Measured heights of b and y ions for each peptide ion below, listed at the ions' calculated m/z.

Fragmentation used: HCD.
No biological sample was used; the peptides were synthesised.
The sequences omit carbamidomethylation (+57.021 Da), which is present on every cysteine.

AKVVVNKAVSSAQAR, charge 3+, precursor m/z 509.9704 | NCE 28
175.12 4 y1
200.14 70 b2
246.16 2 y2
299.21 28 b3
310.16 3 y6++
359.70 1 y7++
370.24 2 b7++
374.21 5 y3
398.28 9 b4
405.76 12 b8++
445.25 9 y4
455.30 9 b9++
459.26 8 y9++
497.34 5 b5
516.28 19 y10++
532.28 16 y5
565.82 30 y11++
611.39 9 b6
615.35 63 y12++
619.32 48 y6
664.89 100 y13++
718.38 23 y7
728.93 1 y14++
739.48 3 b7
789.42 20 y8
810.52 3 b8
917.52 3 y9
1031.56 3 y10
1130.63 2 y11

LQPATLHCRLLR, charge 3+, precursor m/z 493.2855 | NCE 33
175.12 8 y1
242.15 12 b2
401.29 2 y3
427.74 2 y6++
484.28 2 y7++
534.81 7 y8++
557.39 4 y4
570.33 9 y9++
618.85 100 y10++
682.88 2 y11++
717.42 2 y5

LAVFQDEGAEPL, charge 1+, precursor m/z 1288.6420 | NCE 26
229.15 42 y2
284.20 40 b3
358.20 22 y3
431.27 21 b4
559.32 60 b5
674.35 38 b6
730.33 33 y7
803.39 52 b7
860.41 37 b8
931.45 92 b9
1060.49 100 b10

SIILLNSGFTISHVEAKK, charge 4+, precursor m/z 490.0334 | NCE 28
147.11 37 y1
201.12 87 b2
275.21 3 y2
314.21 37 b3
346.24 13 y3
399.73 27 y7++
427.29 40 b4
456.27 27 y8++
475.29 7 y4
506.79 100 y9++
540.38 10 b5
574.36 7 y5
580.33 57 y10++
608.84 60 y11++
652.35 60 y12++
709.38 47 y13++
711.41 13 y6
765.92 47 y14++
798.45 47 y7
822.46 7 y15++
911.53 7 y8
1012.58 13 y9

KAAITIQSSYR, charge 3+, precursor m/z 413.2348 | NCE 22
175.12 5 y1
213.11 1 y3++
243.16 1 b5++
256.63 5 y4++
299.70 3 b6++
320.66 10 y5++
338.18 7 y2
363.73 3 b7++
377.20 4 y6++
384.26 13 b4
425.21 18 y3
485.31 83 b5
512.25 100 y4
598.39 38 b6
640.30 81 y5
726.45 5 b7
753.39 3 y6

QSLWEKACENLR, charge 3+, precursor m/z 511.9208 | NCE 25
175.12 3 y1
216.10 6 b2
266.15 4 y4++
288.20 2 y2
329.18 3 b3
346.16 2 y5++
381.68 3 y6++
402.25 5 y3
445.73 26 y7++
502.24 4 b8++
510.25 73 y8++
515.26 1 b4
531.29 10 y4
603.29 100 y9++
659.83 34 y10++
691.32 12 y5
703.35 20 y11++
762.36 14 y6
890.45 3 y7
1019.49 2 y8